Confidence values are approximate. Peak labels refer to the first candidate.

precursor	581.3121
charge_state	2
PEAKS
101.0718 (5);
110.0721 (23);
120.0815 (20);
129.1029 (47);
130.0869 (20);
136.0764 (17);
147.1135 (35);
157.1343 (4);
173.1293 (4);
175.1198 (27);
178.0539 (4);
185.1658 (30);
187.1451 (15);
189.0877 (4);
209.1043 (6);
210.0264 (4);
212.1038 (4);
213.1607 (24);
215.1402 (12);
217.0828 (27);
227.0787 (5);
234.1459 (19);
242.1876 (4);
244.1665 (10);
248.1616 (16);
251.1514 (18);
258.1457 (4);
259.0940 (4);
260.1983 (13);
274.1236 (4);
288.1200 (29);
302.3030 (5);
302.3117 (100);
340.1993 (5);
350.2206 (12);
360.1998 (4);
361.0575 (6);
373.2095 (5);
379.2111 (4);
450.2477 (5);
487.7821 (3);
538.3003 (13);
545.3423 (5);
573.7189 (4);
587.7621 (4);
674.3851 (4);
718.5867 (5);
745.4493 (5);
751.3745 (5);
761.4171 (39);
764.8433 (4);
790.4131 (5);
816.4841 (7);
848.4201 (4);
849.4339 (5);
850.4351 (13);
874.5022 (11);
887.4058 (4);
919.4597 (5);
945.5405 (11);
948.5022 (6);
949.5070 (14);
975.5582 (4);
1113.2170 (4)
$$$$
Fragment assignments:
* 175.12 = y1
* 545.34 = y4
* 674.39 = y5
* 761.42 = y6
* 874.50 = y7
* 945.54 = y8
* 217.08 = b2
* 288.12 = b3
* 189.09 = a2
Assignment: TDAISEEKLR (secure, 99%)
PTMs: none
Chemical formula: C48H84N14O19
Mass error: +5.1 ppm
Explained intensity: 20%
Taxon: Bos taurus

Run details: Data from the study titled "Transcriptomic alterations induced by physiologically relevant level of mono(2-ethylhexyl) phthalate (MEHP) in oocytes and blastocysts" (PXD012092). The sample is from Bos taurus. The sample: material: in vitro matured oocytes (pool of 200). The enzyme used for digestion was trypsin. The experiment used Q Exactive as its mass spectrometer.